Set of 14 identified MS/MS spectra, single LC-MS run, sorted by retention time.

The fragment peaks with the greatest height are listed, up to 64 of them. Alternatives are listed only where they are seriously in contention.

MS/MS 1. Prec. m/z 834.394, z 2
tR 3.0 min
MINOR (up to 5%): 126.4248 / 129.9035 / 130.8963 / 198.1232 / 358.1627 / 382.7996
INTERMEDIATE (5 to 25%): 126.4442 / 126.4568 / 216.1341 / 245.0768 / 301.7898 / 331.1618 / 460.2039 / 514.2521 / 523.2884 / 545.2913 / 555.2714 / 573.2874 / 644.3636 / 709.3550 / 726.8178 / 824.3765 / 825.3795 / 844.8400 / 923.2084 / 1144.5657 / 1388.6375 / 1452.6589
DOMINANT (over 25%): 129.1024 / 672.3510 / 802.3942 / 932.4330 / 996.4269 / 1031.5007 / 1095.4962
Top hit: SKDEIVGDDGETM(ox)KK
Match confidence: 99%
Molecular formula: C67H114N18O29S; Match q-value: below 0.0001; Species: Sordaria macrospora
Peak assignments:
- y9, 996.4269
- y10, 1095.4962
- precursor-CH4SO++, 802.3942
- y1-H2O, 129.1024
- y9-CH4SO, 932.4330
- y10-CH4SO, 1031.5007
- b6, 672.3510
- b5, 573.2874
- b4, 460.2039
- b2, 216.1341
- y6, 709.3550
- b3, 331.1618
- y13, 1452.6589
- precursor-H2O++, 825.3795
- a6, 644.3636
- a5, 545.2913
- b5-H2O, 555.2714
- internal DE, 245.0768
- y7, 824.3765
- y13++, 726.8178
- y4, 523.2884
- internal DEI, 358.1627
- b2-H2O, 198.1232

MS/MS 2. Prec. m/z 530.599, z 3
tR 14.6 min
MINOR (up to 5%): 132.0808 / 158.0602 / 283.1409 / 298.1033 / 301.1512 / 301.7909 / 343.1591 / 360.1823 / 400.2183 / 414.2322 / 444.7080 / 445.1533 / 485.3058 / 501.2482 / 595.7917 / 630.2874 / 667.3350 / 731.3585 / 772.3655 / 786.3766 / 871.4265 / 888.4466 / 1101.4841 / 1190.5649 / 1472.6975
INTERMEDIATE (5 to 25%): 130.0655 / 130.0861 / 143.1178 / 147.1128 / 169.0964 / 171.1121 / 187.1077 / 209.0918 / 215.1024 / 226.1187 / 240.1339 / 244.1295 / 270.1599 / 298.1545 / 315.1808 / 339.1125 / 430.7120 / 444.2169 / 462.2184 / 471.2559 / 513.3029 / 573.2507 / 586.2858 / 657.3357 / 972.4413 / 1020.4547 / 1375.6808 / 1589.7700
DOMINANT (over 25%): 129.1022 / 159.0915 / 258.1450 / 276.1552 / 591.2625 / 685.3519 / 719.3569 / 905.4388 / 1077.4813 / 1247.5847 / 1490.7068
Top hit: VDKGLGDWKEGEEK
Match confidence: 99%
Molecular formula: C69H108N18O25; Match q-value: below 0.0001; Species: Sordaria macrospora
Peak assignments:
- y1-H2O, 129.1022
- y5, 591.2625
- y11, 1247.5847
- y7, 905.4388
- y9, 1077.4813
- y6, 719.3569
- y13, 1490.7068
- Imm-W, 159.0915
- b7, 685.3519
- y2-H2O, 258.1450
- y2, 276.1552
- y12, 1375.6808
- y4, 462.2184
- y1, 147.1128
- y5-H2O, 573.2507
- internal DK, 244.1295
- y1-NH3, 130.0861
- b2, 215.1024
- a2, 187.1077
- internal GL-CO, 143.1178
- y8, 1020.4547
- internal WK, 315.1808
- b5, 513.3029
- internal GL, 171.1121
- precursor, 1589.7700
- y2-NH3++, 130.0655
- b8, 871.4265
- y7-NH3++, 444.7080
- b4, 400.2183
- b7-H2O, 667.3350
- internal WKEG, 501.2482
- y13-H2O, 1472.6975
- internal DKGL, 414.2322
- internal DKG, 301.1512
- a5, 485.3058
- internal GLGD, 343.1591
- internal EGEE, 445.1533
- y10, 1190.5649
- y6++, 360.1823
- y10++, 595.7917

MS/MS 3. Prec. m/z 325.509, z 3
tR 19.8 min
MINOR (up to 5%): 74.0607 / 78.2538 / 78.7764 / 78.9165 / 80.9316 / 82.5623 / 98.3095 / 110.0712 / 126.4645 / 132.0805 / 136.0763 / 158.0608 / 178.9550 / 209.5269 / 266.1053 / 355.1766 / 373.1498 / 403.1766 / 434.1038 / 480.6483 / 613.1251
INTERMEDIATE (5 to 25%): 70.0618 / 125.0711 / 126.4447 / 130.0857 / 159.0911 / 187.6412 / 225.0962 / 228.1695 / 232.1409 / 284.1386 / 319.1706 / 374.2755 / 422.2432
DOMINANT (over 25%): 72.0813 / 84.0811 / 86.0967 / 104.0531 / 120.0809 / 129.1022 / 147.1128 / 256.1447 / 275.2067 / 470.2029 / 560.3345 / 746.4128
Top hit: MPWADVKK
Match confidence: 99%
Molecular formula: C45H71N11O11S; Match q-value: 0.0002; Species: Sordaria macrospora
Peak assignments:
- Imm-M, 104.0531
- y1-H2O, 129.1022
- Imm-V, 72.0813
- Imm-K-NH3, 84.0811
- internal PWAD, 470.2029
- y6, 746.4128
- internal PW-CO, 256.1447
- y1, 147.1128
- y2, 275.2067
- y5, 560.3345
- internal PW, 284.1386
- y3++, 187.6412
- Imm-W, 159.0911
- y1-NH3, 130.0857
- y3, 374.2755
- internal VK, 228.1695
- y7++, 422.2432
- internal PWA, 355.1766
- internal WAD, 373.1498
- y1++, 74.0607

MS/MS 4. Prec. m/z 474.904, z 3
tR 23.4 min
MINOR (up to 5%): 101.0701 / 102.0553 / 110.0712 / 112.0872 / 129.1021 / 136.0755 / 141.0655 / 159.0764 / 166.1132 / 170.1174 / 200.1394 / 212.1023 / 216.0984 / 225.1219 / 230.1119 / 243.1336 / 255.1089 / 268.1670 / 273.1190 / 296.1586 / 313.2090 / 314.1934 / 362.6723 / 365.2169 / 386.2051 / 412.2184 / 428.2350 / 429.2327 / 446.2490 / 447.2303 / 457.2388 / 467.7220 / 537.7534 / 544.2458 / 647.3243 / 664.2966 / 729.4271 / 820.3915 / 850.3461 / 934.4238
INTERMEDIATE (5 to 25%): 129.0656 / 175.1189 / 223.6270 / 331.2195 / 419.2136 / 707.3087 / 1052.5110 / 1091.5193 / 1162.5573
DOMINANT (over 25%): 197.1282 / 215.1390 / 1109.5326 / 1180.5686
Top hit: EIAGTNLYDDRR
Match confidence: 99%
Molecular formula: C59H95N19O22; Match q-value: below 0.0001; Species: Sordaria macrospora
Peak assignments:
- y10, 1180.5686
- y9, 1109.5326
- a2, 215.1390
- y9-H2O, 1091.5193
- y10-H2O, 1162.5573
- y8, 1052.5110
- y2, 331.2195
- internal AG, 129.0656
- y1, 175.1189
- y5-NH3, 707.3087
- y3++, 223.6270
- y6++, 419.2136
- b2-H2O, 225.1219
- y2++, 166.1132
- y4-NH3, 544.2458
- b3-H2O, 296.1586
- y2-H2O, 313.2090
- y5++, 362.6723
- a1, 102.0553
- y3-H2O, 428.2350
- y3, 446.2490
- y7-NH3++, 467.7220
- y6-NH3, 820.3915
- b2, 243.1336
- internal GTNL, 386.2051
- internal GTN, 273.1190
- Imm-Y, 136.0755
- internal TN, 216.0984
- Imm-R-NH3, 112.0872
- y2-NH3, 314.1934
- internal GT-H2O, 141.0655
- y11++, 647.3243
- internal GT, 159.0764
- internal AG-CO, 101.0701
- internal GTN-H2O, 255.1089
- internal AGT, 230.1119
- internal AGT-H2O, 212.1023

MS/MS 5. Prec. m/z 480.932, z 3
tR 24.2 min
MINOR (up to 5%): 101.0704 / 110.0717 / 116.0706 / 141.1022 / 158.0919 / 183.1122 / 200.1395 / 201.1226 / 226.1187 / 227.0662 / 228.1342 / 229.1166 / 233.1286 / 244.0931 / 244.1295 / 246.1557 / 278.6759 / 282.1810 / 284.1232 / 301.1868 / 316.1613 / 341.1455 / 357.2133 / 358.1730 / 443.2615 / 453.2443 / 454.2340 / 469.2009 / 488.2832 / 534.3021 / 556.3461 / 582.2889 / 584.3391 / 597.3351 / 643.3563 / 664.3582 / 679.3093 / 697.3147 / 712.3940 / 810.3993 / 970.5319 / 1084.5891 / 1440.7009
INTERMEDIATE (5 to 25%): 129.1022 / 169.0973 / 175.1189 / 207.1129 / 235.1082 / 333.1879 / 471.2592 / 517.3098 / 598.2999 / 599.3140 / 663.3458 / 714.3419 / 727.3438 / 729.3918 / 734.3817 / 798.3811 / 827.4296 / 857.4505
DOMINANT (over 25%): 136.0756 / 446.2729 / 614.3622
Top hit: IDKNIQDPALSAR
Match confidence: 99%
Molecular formula: C61H105N19O21; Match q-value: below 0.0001; Species: Sordaria macrospora
Peak assignments:
- y6, 614.3622
- y4, 446.2729
- y5, 517.3098
- y3, 333.1879
- y7, 729.3918
- y1, 175.1189
- internal PA, 169.0973
- b7, 827.4296
- b4, 471.2592
- y8, 857.4505
- internal DK, 244.1295
- b5, 584.3391
- internal PA-CO, 141.1022
- b2, 229.1166
- a2, 201.1226
- y10, 1084.5891
- y12++, 664.3582
- internal NI-CO, 200.1395
- Imm-Q, 101.0704
- y9, 970.5319
- b6, 712.3940
- b4-NH3, 454.2340
- internal QD, 244.0931
- internal DKN, 358.1730
- a4, 443.2615
- y2, 246.1557
- y3-NH3, 316.1613
- y6-NH3, 597.3351
- b4-H2O, 453.2443
- b3, 357.2133
- internal NI, 228.1342
- b7-NH3, 810.3993
- internal DPA, 284.1232
- y1-NH3, 158.0919
- a5, 556.3461
- internal QDP, 341.1455
- internal PAL, 282.1810

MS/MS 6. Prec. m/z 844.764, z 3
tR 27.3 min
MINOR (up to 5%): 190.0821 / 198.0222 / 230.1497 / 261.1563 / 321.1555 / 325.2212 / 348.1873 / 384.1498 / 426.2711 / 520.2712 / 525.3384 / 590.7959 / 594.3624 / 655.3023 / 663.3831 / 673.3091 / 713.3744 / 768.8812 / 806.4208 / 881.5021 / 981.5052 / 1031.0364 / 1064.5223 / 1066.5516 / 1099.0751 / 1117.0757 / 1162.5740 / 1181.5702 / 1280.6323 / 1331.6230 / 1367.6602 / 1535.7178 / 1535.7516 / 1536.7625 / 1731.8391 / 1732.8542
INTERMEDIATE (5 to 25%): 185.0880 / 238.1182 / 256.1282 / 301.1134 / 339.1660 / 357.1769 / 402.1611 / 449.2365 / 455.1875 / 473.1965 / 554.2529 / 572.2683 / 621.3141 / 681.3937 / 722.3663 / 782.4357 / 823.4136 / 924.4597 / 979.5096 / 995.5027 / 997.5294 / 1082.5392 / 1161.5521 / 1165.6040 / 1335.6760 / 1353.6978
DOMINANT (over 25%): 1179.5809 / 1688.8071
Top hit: DGQTAVTKPVPASTPSATTTTATSNK
Match confidence: 99%
Molecular formula: C105H178N30O42; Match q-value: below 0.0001; Species: Sordaria macrospora
Peak assignments:
- y12, 1179.5809
- b10, 997.5294
- y9, 924.4597
- y11, 1082.5392
- y10, 995.5027
- y8, 823.4136
- b5-H2O, 455.1875
- internal PAS-H2O, 238.1182
- y7, 722.3663
- b5, 473.1965
- b14, 1353.6978
- b6, 572.2683
- b3, 301.1134
- internal PAST, 357.1769
- b10-H2O, 979.5096
- b6-H2O, 554.2529
- b14-H2O, 1335.6760
- y4, 449.2365
- internal PAS, 256.1282
- b4, 402.1611
- y6, 621.3141
- b7, 673.3091
- y5, 520.2712
- y16 isotope, 1536.7625
- internal TK, 230.1497
- y16, 1535.7516
- y3, 348.1873
- b4-H2O, 384.1498
- y13, 1280.6323
- y14, 1367.6602
- y25+++, 806.4208
- b7-H2O, 655.3023
- y11-H2O, 1064.5223
- internal VTKP, 426.2711
- internal KPV, 325.2212
- y2, 261.1563

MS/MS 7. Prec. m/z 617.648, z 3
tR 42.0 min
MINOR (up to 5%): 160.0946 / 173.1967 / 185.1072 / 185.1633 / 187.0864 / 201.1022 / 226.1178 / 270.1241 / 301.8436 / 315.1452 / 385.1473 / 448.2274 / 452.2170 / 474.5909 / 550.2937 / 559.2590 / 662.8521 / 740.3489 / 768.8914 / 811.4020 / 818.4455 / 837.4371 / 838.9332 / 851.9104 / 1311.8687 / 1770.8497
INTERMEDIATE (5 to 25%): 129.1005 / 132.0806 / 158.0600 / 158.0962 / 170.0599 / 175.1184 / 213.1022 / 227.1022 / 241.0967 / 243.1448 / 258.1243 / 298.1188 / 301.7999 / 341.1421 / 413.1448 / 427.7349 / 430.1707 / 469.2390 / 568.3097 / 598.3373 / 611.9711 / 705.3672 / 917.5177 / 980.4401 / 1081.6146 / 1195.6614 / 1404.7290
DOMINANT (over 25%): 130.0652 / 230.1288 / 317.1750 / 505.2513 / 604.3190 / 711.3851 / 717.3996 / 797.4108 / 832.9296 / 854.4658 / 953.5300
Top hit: WAGDPENKVHLVGSWR
Match confidence: 99%
Molecular formula: C84H123N25O23; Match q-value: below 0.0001; Species: Sordaria macrospora
Peak assignments:
- y12++, 711.3851
- y7, 854.4658
- y6, 717.3996
- y5, 604.3190
- y8, 953.5300
- a2, 230.1288
- y4, 505.2513
- y14++, 797.4108
- y15++, 832.9296
- b2, 258.1243
- y12-NH3, 1404.7290
- internal PENK, 469.2390
- internal PENKV, 568.3097
- y10++, 598.3373
- internal PEN, 341.1421
- b9-NH3, 980.4401
- internal PE, 227.1022
- y9, 1081.6146
- precursor-NH3+++, 611.9711
- y1, 175.1184
- y7++, 427.7349
- b4, 430.1707
- internal PENKVH, 705.3672
- y10, 1195.6614
- internal NK, 243.1448
- y3, 448.2274
- y13++, 768.8914
- b3, 315.1452
- y7-NH3, 837.4371
- b10-NH3++, 559.2590
- y11++, 662.8521

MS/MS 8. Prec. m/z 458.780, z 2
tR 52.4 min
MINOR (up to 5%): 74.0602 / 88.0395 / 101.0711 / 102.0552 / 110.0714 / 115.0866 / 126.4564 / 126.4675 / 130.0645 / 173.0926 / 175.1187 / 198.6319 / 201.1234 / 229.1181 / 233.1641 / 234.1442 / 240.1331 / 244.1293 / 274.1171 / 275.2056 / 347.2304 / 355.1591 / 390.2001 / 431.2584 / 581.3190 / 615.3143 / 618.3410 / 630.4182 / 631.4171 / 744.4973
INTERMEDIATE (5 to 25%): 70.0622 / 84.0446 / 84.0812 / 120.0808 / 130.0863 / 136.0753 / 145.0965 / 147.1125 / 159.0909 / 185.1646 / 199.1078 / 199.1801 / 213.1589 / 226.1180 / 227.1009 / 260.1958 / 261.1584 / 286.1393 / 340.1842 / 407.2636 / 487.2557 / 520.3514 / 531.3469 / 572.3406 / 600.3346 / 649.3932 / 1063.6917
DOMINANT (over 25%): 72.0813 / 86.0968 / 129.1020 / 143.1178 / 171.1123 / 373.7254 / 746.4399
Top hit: VAPELFLK
Match confidence: 99%
Molecular formula: C45H73N9O11; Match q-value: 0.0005; Species: Sordaria macrospora
Peak assignments:
- Imm-L/I, 86.0968
- y6++, 373.7254
- Imm-V, 72.0813
- a2, 143.1178
- y6, 746.4399
- b2, 171.1123
- y1-H2O, 129.1020
- y1, 147.1125
- y5, 649.3932
- y4, 520.3514
- internal PE, 227.1009
- internal PEL, 340.1842
- Imm-F, 120.0808
- internal PELF, 487.2557
- Imm-K-NH3, 84.0812
- y1-NH3, 130.0863
- internal PE-CO, 199.1078
- y3, 407.2636
- y2, 260.1958
- internal PELFL, 600.3346
- internal LF, 261.1584
- Imm-E-H2O, 84.0446
- Imm-E, 102.0552
- internal LF-CO, 233.1641
- internal ELF, 390.2001

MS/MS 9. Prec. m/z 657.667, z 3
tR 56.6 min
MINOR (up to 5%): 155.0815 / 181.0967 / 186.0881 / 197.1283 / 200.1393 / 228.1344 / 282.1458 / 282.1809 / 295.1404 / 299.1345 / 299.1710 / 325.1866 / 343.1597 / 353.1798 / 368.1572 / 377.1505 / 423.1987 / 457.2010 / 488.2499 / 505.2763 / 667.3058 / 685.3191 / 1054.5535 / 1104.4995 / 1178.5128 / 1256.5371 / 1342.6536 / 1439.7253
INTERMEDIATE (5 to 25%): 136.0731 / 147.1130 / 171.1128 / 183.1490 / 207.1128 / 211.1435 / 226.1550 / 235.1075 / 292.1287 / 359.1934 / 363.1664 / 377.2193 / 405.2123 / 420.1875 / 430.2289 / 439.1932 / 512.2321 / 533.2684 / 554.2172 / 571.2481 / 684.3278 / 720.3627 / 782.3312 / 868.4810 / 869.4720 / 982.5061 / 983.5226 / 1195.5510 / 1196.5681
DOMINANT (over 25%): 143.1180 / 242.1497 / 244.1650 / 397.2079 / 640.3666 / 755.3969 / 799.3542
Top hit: GIAYQPGGSSANLDPLADPK
Match confidence: 99%
Molecular formula: C86H135N23O30; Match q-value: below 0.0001; Species: Sordaria macrospora
Peak assignments:
- y2, 244.1650
- y6, 640.3666
- internal DPLA, 397.2079
- b3, 242.1497
- y7, 755.3969
- a2, 143.1180
- b2, 171.1128
- Imm-Y, 136.0731
- internal AY-CO, 207.1128
- internal YQ, 292.1287
- y2-H2O, 226.1550
- a4, 377.2193
- y8, 868.4810
- internal PL, 211.1435
- internal AY, 235.1075
- y4, 430.2289
- b4, 405.2123
- y3, 359.1934
- y1, 147.1130
- internal AYQ, 363.1664
- internal PL-CO, 183.1490
- b5, 533.2684
- internal PLA, 282.1809
- internal PGGS, 299.1345
- internal PG, 155.0815
- internal NL-CO, 200.1393
- internal ANL, 299.1710
- a5, 505.2763
- internal PGGSSA, 457.2010
- internal NL, 228.1344
- internal AN, 186.0881
- internal NLD, 343.1597

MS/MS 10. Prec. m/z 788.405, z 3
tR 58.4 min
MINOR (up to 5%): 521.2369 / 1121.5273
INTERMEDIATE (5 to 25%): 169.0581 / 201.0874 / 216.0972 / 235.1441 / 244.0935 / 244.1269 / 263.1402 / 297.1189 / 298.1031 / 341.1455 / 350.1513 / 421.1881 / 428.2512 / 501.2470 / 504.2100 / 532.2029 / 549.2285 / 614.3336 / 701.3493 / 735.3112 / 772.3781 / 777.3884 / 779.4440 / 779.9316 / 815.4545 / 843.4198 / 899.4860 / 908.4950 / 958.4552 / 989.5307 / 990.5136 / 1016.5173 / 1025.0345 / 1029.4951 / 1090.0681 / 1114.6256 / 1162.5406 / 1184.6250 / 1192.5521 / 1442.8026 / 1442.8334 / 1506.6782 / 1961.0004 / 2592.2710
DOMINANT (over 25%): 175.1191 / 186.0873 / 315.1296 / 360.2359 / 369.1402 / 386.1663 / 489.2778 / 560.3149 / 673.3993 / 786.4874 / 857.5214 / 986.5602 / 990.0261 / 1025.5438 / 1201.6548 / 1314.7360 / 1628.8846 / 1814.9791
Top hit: ANEAYWADKISQEALLAEGKR
Match confidence: 99%
Molecular formula: C104H163N29O34; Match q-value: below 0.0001; Species: Sordaria macrospora
Peak assignments:
- y11, 1201.6548
- y6, 673.3993
- y5, 560.3149
- y16, 1814.9791
- b2, 186.0873
- b3, 315.1296
- y7, 786.4874
- y8, 857.5214
- y9, 986.5602
- b4-NH3, 369.1402
- y12, 1314.7360
- y15, 1628.8846
- b4, 386.1663
- y3, 360.2359
- y1, 175.1191
- y4, 489.2778
- b2-NH3, 169.0581
- b3-NH3, 298.1031
- y10, 1114.6256
- y13, 1442.8334
- internal NE, 244.0935
- b5, 549.2285
- internal WADK, 501.2470
- b6, 735.3112
- b5-NH3, 532.2029
- y17++, 989.5307
- y18++, 1025.0345
- internal SQ, 216.0972
- internal DK, 244.1269
- internal YW, 350.1513
- internal EA, 201.0874
- b10, 1162.5406
- y18-NH3++, 1016.5173
- y17-NH3, 1961.0004
- internal AYW, 421.1881
- internal ADKI, 428.2512
- y16-NH3++, 899.4860
- b13, 1506.6782
- b3-H2O, 297.1189
- y11-NH3, 1184.6250
- a5, 521.2369

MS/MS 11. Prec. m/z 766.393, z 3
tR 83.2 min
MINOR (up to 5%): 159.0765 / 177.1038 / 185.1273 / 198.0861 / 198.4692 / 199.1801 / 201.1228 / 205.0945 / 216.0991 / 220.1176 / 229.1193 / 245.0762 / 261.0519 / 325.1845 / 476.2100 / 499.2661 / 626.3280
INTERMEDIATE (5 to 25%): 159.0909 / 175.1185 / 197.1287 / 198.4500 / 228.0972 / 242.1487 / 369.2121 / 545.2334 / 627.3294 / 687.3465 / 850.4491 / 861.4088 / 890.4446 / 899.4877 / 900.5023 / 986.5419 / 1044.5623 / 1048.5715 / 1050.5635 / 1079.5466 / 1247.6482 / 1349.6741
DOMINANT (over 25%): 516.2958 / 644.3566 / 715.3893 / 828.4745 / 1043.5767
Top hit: GTSFTSPSLATGFGSALAQPIMR
Match confidence: 90%
Molecular formula: C101H161N27O32S; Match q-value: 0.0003; Species: Sordaria macrospora
Peak assignments:
- y6, 715.3893
- y4, 516.2958
- y5, 644.3566
- y7, 828.4745
- y10, 1043.5767
- y12, 1247.6482
- y1, 175.1185
- y5-NH3, 627.3294
- y9, 986.5419
- b3-H2O, 228.0972
- internal PSLA, 369.2121
- y17-NH3++, 850.4491
- y4-NH3, 499.2661
- internal GSA, 216.0991
- b2, 159.0765
- b5-H2O, 476.2100
- internal LA, 185.1273
- internal GSA-H2O, 198.0861
- internal SL, 201.1228

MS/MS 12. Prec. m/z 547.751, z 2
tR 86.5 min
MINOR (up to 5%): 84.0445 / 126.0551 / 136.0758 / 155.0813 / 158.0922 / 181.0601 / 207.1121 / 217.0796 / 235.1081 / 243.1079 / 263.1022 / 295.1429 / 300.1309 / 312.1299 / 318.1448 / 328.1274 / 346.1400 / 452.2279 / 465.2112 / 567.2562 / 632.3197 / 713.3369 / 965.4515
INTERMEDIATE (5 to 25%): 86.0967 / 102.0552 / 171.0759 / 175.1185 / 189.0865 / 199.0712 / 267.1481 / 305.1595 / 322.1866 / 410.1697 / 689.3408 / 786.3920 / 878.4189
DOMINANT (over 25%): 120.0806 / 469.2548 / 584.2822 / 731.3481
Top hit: ESFFDFFR
Match confidence: 99%
Molecular formula: C54H67N11O14; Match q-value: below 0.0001; Species: Sordaria macrospora
Peak assignments:
- Imm-F, 120.0806
- y4, 584.2822
- y5, 731.3481
- y3, 469.2548
- y1, 175.1185
- y6, 878.4189
- internal FF-CO, 267.1481
- y2, 322.1866
- b2-H2O, 199.0712
- a2, 189.0865
- a1, 102.0552
- internal FFD, 410.1697
- y2-NH3, 305.1595
- internal SF-CO, 207.1121
- b2, 217.0796
- b3-H2O, 346.1400
- internal FD, 263.1022
- y7, 965.4515
- Imm-E-H2O, 84.0445
- internal SF, 235.1081
- internal FF, 295.1429
- y3-NH3, 452.2279
- y4-NH3, 567.2562
- y1-NH3, 158.0922
- y5-H2O, 713.3369

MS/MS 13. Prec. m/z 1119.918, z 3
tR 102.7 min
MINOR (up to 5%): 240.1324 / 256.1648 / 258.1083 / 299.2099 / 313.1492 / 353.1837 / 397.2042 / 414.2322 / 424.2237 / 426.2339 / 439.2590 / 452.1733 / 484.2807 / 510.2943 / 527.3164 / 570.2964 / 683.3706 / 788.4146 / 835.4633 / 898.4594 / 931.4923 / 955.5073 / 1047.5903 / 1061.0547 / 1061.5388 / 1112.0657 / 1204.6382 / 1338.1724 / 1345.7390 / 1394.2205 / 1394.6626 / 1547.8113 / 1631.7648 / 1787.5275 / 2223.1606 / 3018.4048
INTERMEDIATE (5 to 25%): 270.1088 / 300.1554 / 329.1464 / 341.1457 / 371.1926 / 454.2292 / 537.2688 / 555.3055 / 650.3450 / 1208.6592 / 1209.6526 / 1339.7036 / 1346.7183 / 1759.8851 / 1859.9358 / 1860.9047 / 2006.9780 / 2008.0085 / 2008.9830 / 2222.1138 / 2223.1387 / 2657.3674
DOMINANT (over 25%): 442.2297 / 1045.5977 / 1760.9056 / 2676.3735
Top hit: AAIDALQPGDAITIFTPDTTHYPIALYAIER
Match confidence: 90%
Molecular formula: C154H237N37O47; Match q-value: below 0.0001; Species: Sordaria macrospora
Peak assignments:
- b5, 442.2297
- y9, 1045.5977
- y15, 1759.8851
- y17, 2008.0085
- b4, 371.1926
- internal AID, 300.1554
- b6, 555.3055
- internal PGDA, 341.1457
- y24-H2O, 2657.3674
- y10 isotope, 1209.6526
- internal PGDAI, 454.2292
- internal PGD, 270.1088
- y10, 1208.6592
- y19, 2222.1138
- b7, 683.3706
- y13, 1547.8113
- y24++, 1338.1724
- a6, 527.3164
- a5, 414.2322
- y11, 1345.7390
- y18++, 1061.0547
- b3, 256.1648
- y7, 835.4633
- b5-H2O, 424.2237
- b4-H2O, 353.1837

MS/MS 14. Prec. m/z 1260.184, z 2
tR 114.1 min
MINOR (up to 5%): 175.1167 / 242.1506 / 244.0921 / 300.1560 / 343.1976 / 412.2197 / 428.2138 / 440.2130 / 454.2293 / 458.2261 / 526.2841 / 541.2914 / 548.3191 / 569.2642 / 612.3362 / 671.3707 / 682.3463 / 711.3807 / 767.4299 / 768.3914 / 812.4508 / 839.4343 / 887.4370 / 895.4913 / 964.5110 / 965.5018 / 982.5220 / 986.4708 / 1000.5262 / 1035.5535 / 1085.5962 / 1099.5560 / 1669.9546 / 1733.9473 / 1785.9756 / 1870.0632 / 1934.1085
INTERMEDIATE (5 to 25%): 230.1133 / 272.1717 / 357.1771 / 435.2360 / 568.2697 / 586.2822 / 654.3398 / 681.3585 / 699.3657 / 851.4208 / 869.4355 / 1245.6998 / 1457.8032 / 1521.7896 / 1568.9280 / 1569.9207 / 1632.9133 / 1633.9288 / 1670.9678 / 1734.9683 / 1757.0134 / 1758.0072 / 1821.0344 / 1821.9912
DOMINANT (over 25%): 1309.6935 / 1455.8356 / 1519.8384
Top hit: SAALDQLSTLPLPLLM(ox)QYIYPR
Match confidence: 99%
Molecular formula: C116H187N27O33S; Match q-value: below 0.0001; Species: Sordaria macrospora
Peak assignments:
- y12-CH4SO, 1455.8356
- y12, 1519.8384
- y10, 1309.6935
- y10-CH4SO, 1245.6998
- b7, 699.3657
- y2, 272.1717
- y3, 435.2360
- b6, 586.2822
- b7-H2O, 681.3585
- b6-H2O, 568.2697
- b9-H2O, 869.4355
- internal LDQ, 357.1771
- b3, 230.1133
- y13, 1632.9133
- b5, 458.2261
- b4, 343.1976
- y5, 711.3807
- b7-NH3, 682.3463
- y8-CH4SO, 1035.5535
- b5-H2O, 440.2130
- internal DQ, 244.0921
- y4, 548.3191
- b10-H2O, 982.5220
- b8-H2O, 768.3914
- y8, 1099.5560
- b9, 887.4370
- b10, 1000.5262
- y14-CH4SO, 1669.9546
- a7, 671.3707
- internal ALD, 300.1560
- y14, 1733.9473
- y6, 839.4343
- internal ALDQ, 428.2138
- b6-NH3, 569.2642
- internal QL, 242.1506
- y1, 175.1167
- y7, 986.4708

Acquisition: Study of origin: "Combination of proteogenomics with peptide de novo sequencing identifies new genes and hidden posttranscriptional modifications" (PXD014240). Biological source: Sordaria macrospora. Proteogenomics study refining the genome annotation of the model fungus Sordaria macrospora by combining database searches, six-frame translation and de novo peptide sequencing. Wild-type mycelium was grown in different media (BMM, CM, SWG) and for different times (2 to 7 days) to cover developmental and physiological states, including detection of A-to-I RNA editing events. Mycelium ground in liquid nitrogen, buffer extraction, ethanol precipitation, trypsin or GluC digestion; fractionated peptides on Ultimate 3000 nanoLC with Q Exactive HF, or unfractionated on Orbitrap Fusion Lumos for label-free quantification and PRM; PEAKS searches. Recorded for this sample: strain: R19027 (wild type); genotype: wild type; genome: PRJNA391581; material: mycelium; time: 7 days; medium: BMM liquid medium; method: trypsin digestion, pH 8. Peptides were produced with trypsin as the protease.